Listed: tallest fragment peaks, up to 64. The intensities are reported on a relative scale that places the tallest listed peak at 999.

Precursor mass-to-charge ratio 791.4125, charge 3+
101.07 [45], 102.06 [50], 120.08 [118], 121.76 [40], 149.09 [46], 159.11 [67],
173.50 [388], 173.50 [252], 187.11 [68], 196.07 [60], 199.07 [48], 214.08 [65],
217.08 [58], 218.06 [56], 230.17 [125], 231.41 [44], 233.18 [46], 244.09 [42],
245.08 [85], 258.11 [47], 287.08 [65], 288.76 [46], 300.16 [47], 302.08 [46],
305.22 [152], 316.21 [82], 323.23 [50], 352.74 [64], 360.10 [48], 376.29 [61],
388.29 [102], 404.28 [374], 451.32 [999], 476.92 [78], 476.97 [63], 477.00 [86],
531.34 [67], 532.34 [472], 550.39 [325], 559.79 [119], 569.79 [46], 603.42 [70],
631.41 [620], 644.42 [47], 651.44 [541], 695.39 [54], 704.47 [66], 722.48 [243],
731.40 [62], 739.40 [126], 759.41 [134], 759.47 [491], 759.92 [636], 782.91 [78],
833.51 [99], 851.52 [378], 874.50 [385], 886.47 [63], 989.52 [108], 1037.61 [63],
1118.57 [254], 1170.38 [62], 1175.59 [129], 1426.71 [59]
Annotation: 451.32 y1 +K[TMTpro]; 550.39 y2 +V; 651.44 y3 +T; 722.48 y4 +A; 851.52 y5 +E; 1037.61 y7 +SV; 404.28 b1 +[TMTpro]-V; 532.34 b2 +Q; 631.41 b3 +V; 759.47 b4 +Q; 874.50 b5 +D; 989.52 b6 +N[Deamidated]; 1118.57 b7 +E; 1175.59 b8 +G; 704.47 y4-18; 352.74 y4-18^2; 833.51 y5-18; 376.29 a1; 603.42 a3; 159.11 internal SV-28; 187.11 internal SV; 217.08 internal N[Deamidated]E-28; 218.06 internal GC[Carbamidomethyl]; 244.09 internal QD; 245.08 internal N[Deamidated]E; 300.16 internal VEA; 360.10 internal DN[Deamidated]E; 101.07 immonium Q; 102.06 immonium E; 305.22 cleaved tag
Likeliest peptide: [TMTpro]-VQVQDN[Deamidated]EGC[Carbamidomethyl]SVEATVK[TMTpro]
Match probability: 99%
Other candidates: none in contention
Modified residues: a TMTpro tag on the N-terminus, deamidation on N6, carbamidomethylation on C9 and a TMTpro tag on K16 | Formula: C87[13C]14H168N22[15N]4O36S | Precursor error: -1.2 ppm | Backbone bonds with an ion: 14 of 15 | Protein match: Filamin-A (Flna, Q8BTM8) | Protein positions: 709-724 | Species: Mus musculus | Order not fixed by the main ion series: S10-V11

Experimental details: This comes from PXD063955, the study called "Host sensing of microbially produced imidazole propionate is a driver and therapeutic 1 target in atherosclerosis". The specimen is from Mus musculus. The digesting enzyme was trypsin. Tandem mass spectra were obtained on Orbitrap Fusion by means of HCD fragmentation.